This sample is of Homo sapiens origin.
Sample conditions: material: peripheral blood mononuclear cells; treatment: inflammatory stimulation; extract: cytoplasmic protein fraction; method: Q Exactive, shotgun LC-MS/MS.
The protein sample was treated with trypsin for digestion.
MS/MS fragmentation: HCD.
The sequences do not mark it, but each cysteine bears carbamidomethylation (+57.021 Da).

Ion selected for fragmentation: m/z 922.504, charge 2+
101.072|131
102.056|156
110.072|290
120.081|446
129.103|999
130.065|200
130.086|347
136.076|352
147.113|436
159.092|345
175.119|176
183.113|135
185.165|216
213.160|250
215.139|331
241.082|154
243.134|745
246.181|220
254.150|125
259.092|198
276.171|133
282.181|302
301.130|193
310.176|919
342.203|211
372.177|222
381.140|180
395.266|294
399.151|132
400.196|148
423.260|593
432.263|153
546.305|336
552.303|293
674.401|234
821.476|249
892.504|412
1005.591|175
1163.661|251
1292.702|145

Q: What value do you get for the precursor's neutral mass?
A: 1842.993 Da = 2 × (m/z − 1.00728).

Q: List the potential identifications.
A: {"(pyro)-QVVLEEGTIAFKNWVK": "confident"}

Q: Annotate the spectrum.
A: {"101.072": "Q immonium", "102.056": "E immonium", "120.081": "F immonium", "129.103": "y1-H2O+", "130.086": "y1-NH3+", "147.113": "y1+", "159.092": "W immonium", "183.113": "a2+", "185.165": "internal VL-CO", "213.160": "internal VL", "215.139": "internal TI", "241.082": "internal EE-H2O", "243.134": "internal LE", "246.181": "y2+", "259.092": "internal EE", "276.171": "internal FK", "282.181": "a3+", "301.130": "internal NW", "310.176": "b3+", "342.203": "internal VLE", "372.177": "internal LEE", "395.266": "a4+", "400.196": "internal NWV", "423.260": "b4+", "432.263": "y3+", "546.305": "y4+", "552.303": "b5+", "674.401": "y5+", "892.504": "y7+", "1005.591": "y8+", "1163.661": "y10+", "1292.702": "y11+"}

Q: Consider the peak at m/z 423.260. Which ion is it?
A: What appears at m/z 423.260 is b4+, namely the first 4 residues (QVVL), charge 1+.